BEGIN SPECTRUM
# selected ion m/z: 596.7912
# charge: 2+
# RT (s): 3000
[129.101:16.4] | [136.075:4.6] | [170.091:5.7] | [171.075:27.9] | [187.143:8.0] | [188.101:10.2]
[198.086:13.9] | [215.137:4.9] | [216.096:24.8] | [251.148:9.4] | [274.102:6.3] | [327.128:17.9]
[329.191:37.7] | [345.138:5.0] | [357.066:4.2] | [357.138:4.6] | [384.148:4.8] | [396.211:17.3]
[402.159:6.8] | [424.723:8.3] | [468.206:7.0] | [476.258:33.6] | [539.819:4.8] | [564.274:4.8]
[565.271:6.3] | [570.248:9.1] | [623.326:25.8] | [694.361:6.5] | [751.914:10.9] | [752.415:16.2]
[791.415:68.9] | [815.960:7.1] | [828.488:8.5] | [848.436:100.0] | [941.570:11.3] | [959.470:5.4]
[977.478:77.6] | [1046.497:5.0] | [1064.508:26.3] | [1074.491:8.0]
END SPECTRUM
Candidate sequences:
1. (cam)-ASEGPAFFPGR (high, 85%)
Formula: C54H77N15O16 | Calculated mass: 1191.5673 Da | Error: +0.5 ppm | Explained intensity: 75% | Bonds covered: 8 of 10 | Source protein: Phenylalanine--tRNA ligase beta subunit (FARSB, Q9NSD9) | Residues: 537-547 | Order not fixed by the main ion series: P9-R11
Interpreted peaks: [(329.19, "y3"), (476.26, "y4"), (623.33, "y5"), (694.36, "y6"), (791.42, "y7"), (396.21, "y7^2+"), (848.44, "y8"), (424.72, "y8^2+"), (977.48, "y9"), (1064.51, "y10"), (216.10, "b2"), (345.14, "b3"), (402.16, "b4"), (570.25, "b6"), (959.47, "y9-18"), (1046.50, "y10-18"), (198.09, "b2-18"), (327.13, "b3-18"), (384.15, "b4-18"), (188.10, "a2"), (274.10, "internal SEG")]

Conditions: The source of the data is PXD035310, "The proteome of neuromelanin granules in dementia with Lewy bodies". The sample was sourced from Homo sapiens. Proteins were subjected to digestion with trypsin. Spectra from Orbitrap Fusion Lumos, fragmentation method HCD.